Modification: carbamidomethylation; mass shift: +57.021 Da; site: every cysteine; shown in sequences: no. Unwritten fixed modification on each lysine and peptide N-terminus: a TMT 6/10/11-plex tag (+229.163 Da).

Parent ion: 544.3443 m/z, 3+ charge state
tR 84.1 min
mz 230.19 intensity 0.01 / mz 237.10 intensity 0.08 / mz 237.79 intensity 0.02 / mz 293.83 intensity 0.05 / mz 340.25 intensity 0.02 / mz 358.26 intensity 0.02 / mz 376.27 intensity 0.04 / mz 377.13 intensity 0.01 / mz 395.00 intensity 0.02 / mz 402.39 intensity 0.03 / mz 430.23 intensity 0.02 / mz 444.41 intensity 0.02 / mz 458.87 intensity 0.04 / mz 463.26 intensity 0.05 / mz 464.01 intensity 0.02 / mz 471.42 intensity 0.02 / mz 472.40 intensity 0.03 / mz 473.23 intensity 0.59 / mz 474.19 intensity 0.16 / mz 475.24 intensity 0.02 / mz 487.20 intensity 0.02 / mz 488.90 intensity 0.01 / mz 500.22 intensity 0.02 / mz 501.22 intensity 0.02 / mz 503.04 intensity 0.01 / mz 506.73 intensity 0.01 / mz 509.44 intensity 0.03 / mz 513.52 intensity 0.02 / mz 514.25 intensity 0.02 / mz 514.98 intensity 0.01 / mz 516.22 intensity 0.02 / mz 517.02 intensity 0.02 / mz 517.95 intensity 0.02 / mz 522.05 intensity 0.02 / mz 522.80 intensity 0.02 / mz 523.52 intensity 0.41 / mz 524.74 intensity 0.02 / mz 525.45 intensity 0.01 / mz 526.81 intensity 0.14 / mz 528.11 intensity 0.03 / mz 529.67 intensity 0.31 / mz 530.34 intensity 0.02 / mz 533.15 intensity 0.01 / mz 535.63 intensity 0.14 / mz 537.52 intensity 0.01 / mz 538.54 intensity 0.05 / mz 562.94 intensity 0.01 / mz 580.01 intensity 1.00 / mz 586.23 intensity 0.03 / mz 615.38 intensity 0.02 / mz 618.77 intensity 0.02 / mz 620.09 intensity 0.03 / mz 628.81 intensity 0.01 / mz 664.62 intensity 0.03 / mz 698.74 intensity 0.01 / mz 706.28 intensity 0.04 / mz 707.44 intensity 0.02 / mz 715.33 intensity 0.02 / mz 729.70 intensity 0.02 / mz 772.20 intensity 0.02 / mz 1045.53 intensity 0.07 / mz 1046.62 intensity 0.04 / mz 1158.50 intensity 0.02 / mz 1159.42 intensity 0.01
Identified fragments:
m/z 376.27: y1
m/z 473.23: y2
m/z 237.10: y2²⁺
m/z 586.23: y3
m/z 293.83: y3²⁺
m/z 715.33: y4
m/z 463.26: y6²⁺
m/z 444.41: b2
m/z 706.28: b4
m/z 402.39: b5²⁺
m/z 458.87: b6²⁺
m/z 1045.53: b7
m/z 523.52: b7²⁺
m/z 580.01: b8²⁺
m/z 535.63: y7-H2O²⁺
m/z 538.54: precursor-H2O³⁺
m/z 377.13: y1 M+1
m/z 474.19: y2 M+1
m/z 707.44: b4 M+1
m/z 1046.62: b7 M+1
What it could be:
1. TLVYPLELPK - confident
Chemical formula: C73[13C]8H133N13[15N]2O19 | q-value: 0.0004 | Taxon: Mus musculus | Observed mass: 1630.011 Da | Order not shown by the fragments: T1-L2, V3-Y4

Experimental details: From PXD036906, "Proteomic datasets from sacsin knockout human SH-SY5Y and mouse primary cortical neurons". Species: Mus musculus. Proteolysis was carried out with trypsin. Spectra were acquired by CID fragmentation. MS2 resolution: low (0.5 m/z tolerance).